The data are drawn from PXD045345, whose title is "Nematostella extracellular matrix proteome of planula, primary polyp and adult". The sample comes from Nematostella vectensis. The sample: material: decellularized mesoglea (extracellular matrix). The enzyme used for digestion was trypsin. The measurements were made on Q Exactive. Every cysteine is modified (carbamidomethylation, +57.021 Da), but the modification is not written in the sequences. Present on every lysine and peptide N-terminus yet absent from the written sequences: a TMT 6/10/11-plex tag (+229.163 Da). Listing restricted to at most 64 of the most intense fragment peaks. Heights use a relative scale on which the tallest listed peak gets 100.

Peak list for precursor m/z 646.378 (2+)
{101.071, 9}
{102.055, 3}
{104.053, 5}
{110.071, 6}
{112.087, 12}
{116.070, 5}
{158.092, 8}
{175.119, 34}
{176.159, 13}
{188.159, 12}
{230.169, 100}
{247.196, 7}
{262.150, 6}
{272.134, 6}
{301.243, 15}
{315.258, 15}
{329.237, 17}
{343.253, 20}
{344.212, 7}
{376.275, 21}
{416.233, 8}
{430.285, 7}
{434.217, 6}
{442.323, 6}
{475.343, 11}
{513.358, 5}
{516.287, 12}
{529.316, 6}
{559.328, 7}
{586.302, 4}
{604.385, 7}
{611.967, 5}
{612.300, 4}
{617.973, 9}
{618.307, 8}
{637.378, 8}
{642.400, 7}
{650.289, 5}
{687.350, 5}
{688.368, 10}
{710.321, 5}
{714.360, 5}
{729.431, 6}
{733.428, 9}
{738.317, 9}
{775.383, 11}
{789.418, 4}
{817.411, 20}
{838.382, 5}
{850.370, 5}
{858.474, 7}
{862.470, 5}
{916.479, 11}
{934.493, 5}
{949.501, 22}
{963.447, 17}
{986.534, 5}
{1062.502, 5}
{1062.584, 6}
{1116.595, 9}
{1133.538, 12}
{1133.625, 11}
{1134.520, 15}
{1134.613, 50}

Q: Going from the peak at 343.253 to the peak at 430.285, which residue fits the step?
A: The spacing of 87.032 matches serine (S), whose residue mass is 87.032.

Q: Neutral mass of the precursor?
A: Using (m/z − 1.00728) × 2, the mass is 1290.741 Da.

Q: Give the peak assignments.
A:
m/z 102.06: imm. E
m/z 230.17: cleaved tag
m/z 315.26: a1
m/z 343.25: b1
m/z 376.28: y1
m/z 430.29: b2
m/z 475.34: y2
m/z 559.33: b3
m/z 604.39: y3
m/z 637.38: parent-H2O++
m/z 688.37: b4
m/z 733.43: y4
m/z 789.42: a5
m/z 817.41: b5
m/z 862.47: y5
m/z 916.48: b6
m/z 949.50: y6

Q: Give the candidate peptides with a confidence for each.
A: LSEEEVK
P(correct): 0.98

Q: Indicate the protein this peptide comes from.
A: Dynein regulatory complex subunit 7 (NEMVEDRAFT_v1g243403, A7S7N9), residues 638 to 644 (other genes whose proteins hold it: 1).